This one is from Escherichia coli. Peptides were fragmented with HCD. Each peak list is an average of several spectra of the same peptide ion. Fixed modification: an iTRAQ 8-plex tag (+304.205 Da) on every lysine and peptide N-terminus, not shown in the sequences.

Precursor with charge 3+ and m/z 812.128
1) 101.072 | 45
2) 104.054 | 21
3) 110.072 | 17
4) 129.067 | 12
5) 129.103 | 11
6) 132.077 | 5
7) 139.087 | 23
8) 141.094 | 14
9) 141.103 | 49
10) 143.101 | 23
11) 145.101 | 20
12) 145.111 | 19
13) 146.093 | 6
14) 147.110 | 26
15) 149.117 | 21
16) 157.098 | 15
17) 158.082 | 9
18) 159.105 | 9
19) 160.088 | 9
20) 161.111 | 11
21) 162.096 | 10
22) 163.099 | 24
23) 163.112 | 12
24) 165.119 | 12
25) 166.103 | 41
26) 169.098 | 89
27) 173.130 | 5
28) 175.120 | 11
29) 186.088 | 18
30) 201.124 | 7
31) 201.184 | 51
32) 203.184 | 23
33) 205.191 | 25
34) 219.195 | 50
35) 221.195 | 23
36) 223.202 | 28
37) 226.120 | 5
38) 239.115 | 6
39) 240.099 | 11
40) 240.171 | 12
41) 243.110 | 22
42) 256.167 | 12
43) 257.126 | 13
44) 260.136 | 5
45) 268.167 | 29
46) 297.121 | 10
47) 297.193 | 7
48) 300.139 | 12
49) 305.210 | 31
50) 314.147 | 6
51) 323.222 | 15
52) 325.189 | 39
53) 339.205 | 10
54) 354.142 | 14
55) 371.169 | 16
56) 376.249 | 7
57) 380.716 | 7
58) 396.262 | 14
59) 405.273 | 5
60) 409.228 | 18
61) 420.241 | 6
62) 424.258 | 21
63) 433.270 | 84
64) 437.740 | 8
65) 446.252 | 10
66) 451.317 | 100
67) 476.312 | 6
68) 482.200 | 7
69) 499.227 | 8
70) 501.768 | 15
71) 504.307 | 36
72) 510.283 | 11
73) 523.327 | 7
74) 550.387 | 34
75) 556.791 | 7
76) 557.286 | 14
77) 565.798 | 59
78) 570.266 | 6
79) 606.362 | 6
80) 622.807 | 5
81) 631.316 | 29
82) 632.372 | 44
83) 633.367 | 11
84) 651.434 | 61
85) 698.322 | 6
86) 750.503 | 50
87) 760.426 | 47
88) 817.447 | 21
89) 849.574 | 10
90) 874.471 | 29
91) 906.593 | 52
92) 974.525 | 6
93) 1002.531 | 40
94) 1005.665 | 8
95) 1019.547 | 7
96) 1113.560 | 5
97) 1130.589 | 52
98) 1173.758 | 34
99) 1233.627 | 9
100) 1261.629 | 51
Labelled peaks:
451.317  y1 +K
550.387  y2 +V
651.434  y3 +T
750.503  y4 +V
849.574  y5 +V
906.593  y6 +G
1005.665  y7 +V
1173.758  y9 +PA
433.270  b1 +Q
504.307  b2 +A
632.372  b3 +Q
760.426  b4 +Q
817.447  b5 +G
874.471  b6 +G
1002.531  b7 +Q
1130.589  b8 +Q
1261.629  b9 +M
1113.560  b8-NH3
405.273  a1
476.312  a2
974.525  a7
1233.627  a9
243.110  int(QGG)
256.167  int(VGV)
268.167  int(PAV)
300.139  int(MPA)
314.147  int(QQG)
325.189  int(PAVG)
371.169  int(QQGG)
424.258  int(PAVGV)
523.327  int(PAVGVV)
101.072  Imm-Q
104.054  Imm-M
305.210  cleaved tag
633.367  b3 iso1
Interpretation: QAQQGGQQMPAVGVVTVK - 99%
Modifications: only the fixed ones; Elemental formula: C91[13C]14H180N30[15N]2O31S; Calculated monoisotopic mass: 2433.3623 Da; Order taken from the database: P10-A11